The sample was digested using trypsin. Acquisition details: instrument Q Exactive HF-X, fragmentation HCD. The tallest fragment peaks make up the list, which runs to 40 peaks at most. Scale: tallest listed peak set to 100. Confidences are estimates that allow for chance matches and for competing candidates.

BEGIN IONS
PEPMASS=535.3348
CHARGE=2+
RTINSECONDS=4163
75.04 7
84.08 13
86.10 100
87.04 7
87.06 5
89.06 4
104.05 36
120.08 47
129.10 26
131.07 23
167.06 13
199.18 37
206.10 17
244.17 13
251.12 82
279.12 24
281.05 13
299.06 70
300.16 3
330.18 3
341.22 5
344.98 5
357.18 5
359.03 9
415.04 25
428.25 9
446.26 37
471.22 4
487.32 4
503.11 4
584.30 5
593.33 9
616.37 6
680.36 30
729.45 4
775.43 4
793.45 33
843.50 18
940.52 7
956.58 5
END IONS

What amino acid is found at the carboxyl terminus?
Lysine, symbol K.

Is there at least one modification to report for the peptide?
Modifications to report: none.

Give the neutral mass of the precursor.
By the relation M = (m/z − 1.00728) × 2, M is 1068.655 Da.

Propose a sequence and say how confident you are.
ILNIENIIK - high

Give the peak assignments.
487.32 y4, 244.17 y4++, 616.37 y5, 729.45 y6, 843.50 y7, 956.58 y8, 341.22 b3, 129.10 y1-H2O, 680.36 b6-NH3, 793.45 b7-NH3, 199.18 a2, 357.18 internal-NIE, 471.22 internal-NIEN, 84.08 K-NH3 immonium, 86.10 L/I immonium, 87.06 N immonium

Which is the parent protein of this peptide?
Uncharacterized protein (PF3D7_0616300, C6KT04), residues 196 to 204.

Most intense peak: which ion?
m/z 86.10 is L/I immonium: the immonium ion of leucine or isoleucine.

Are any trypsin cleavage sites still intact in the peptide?
No missed sites.